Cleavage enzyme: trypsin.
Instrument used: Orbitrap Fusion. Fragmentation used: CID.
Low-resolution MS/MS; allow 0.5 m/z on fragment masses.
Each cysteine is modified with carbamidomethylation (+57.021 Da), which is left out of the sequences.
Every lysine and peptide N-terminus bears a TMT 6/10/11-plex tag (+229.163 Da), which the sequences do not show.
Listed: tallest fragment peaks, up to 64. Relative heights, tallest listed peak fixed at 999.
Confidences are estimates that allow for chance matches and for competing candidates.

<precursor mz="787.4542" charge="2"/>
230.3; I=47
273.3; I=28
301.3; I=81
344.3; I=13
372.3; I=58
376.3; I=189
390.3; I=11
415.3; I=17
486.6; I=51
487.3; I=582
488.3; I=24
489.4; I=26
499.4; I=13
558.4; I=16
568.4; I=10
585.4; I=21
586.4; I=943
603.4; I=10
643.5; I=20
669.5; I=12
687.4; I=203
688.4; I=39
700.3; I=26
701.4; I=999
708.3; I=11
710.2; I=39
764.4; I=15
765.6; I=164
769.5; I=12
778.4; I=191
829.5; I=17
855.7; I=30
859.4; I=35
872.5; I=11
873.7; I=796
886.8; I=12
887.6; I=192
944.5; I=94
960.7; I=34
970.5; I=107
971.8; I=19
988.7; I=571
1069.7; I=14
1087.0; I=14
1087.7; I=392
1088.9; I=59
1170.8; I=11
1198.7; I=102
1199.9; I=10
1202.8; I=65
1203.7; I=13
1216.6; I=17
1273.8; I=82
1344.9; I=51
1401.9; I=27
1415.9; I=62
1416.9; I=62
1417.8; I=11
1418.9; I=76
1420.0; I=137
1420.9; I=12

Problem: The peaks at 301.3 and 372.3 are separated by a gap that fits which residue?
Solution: The gap comes to 71.0. The residue that fits is alanine (A), residue mass 71.0.

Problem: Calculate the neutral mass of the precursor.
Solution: A neutral mass of 1572.894 Da follows from (m/z − 1.00728) × 2.

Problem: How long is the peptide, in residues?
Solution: A total of 10 residues.

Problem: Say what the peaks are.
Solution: 376.3 = y1 +K, 489.4 = y2 +L, 687.4 = y4 +TP, 873.7 = y5 +W, 988.7 = y6 +D, 1087.7 = y7 +V, 1202.8 = y8 +D, 1273.8 = y9 +A, 301.3 = b1 +A, 372.3 = b2 +A, 487.3 = b3 +D, 701.4 = b5 +VD, 887.6 = b6 +W, 1198.7 = b9 +TPL, 855.7 = y5-18, 970.5 = b7-18, 273.3 = a1, 344.3 = a2, 960.7 = a7, 586.4 = b4 or y3, 778.4 = precursor-18^2, 488.3 = b3 M+1, 688.4 = y4 M+1, 1088.9 = y7 M+1, 1199.9 = b9 M+1, 1203.7 = y8 M+1

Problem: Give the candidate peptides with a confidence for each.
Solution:
- AADVDWTPLK, 99%

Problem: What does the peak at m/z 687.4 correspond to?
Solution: m/z 687.4 represents y4, namely the last 4 residues (TPLK), charge 1+.

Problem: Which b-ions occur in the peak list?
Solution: b1, b2, b3, b5, b6 and b9.

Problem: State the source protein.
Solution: Cytosolic iron-sulfur protein assembly protein CIAO1 homolog (PAPYR_1294, A0ABQ8USK4), residues 886 to 895.